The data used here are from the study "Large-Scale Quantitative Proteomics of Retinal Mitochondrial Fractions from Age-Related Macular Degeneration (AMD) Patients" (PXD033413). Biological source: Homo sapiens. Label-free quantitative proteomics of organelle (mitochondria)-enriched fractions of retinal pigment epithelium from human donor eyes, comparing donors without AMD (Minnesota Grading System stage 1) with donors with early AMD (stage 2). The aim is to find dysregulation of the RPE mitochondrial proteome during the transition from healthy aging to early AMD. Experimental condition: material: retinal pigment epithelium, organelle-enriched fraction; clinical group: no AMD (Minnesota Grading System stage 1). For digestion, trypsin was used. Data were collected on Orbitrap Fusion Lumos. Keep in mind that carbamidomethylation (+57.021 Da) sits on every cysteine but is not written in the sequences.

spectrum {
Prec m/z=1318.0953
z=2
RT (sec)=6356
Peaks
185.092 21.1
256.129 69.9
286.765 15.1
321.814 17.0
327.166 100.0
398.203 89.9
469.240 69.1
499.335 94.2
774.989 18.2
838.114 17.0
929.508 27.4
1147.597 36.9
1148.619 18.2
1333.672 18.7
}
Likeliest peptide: [+42.0106]-AAAAAAAGDSDSWDADAFSVEDPVRK (strong)
Mods: acetylation on the N-terminus | Calculated mass: 2634.1834 Da | Mass error: -2.8 ppm | Bonds covered: 8 of 25 | From protein: Eukaryotic translation initiation factor 3 subunit J (EIF3J, O75822) | Position in protein: 2-27 | Measured neutral mass: 2634.176 Da | Order taken from the database: A1-A2, A7-D14, A15-F18, S19-D22, P23-K26
Identified fragments:
499.335 y4
929.508 y8
1333.672 y12
185.092 b2
256.129 b3
327.166 b4
398.203 b5
469.240 b6